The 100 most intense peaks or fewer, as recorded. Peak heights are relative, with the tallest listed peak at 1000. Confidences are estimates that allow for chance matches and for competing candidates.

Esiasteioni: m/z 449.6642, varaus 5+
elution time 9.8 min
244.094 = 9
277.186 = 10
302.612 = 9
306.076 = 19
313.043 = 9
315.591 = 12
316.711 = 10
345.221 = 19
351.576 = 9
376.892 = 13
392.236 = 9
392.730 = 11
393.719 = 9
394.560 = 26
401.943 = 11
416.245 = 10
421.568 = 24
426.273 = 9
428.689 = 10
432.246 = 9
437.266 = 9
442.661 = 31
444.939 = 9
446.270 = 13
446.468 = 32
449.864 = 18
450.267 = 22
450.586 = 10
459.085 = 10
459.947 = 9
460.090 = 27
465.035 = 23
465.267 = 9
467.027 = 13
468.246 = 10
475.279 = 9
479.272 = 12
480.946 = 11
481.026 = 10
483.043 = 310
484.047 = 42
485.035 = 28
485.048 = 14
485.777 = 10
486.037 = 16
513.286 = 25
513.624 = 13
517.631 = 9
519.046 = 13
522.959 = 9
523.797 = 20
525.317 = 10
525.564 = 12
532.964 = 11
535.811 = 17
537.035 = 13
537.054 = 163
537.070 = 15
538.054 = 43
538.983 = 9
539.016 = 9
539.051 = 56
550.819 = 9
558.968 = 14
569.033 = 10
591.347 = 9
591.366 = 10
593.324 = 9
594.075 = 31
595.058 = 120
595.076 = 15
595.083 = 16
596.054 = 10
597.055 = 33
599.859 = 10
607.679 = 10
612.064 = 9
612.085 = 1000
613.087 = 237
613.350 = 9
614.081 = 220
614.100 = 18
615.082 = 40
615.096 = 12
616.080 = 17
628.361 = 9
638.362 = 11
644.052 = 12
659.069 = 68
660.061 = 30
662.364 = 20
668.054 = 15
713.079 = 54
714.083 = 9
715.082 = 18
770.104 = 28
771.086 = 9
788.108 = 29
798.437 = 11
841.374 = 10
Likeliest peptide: EKIDRRSGKKLEDGPKFLK, probability 0.90
Elemental formula: C99H170N30O29
Calculated monoisotopic mass: 2243.2750 Da
Intensity explained: 4%
From protein: Elongation factor 1-alpha 1 (Eef1a1, P10126)
Residues: 377-395
Organism: Mus musculus
Measured neutral mass: 2243.285 Da
Matched peaks: 316.711 (y5^2) | 345.221 (y6^2) | 392.236 (y10^3) | 468.246 (b4-H2O) | 480.946 (b12^3) | 523.797 (y9^2) | 535.811 (b9^2) | 591.347 (b10-NH3^2) | 599.859 (b10^2) | 613.350 (b16^3) | 662.364 (b17^3) | 798.437 (b14-NH3^2)

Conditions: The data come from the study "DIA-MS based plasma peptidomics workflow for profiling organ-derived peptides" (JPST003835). This sample is of Mus musculus origin. Conditions of this sample: material: liver; extract: endogenous peptide extract. The workflow contained no protease digestion step. MS used: timsTOF HT.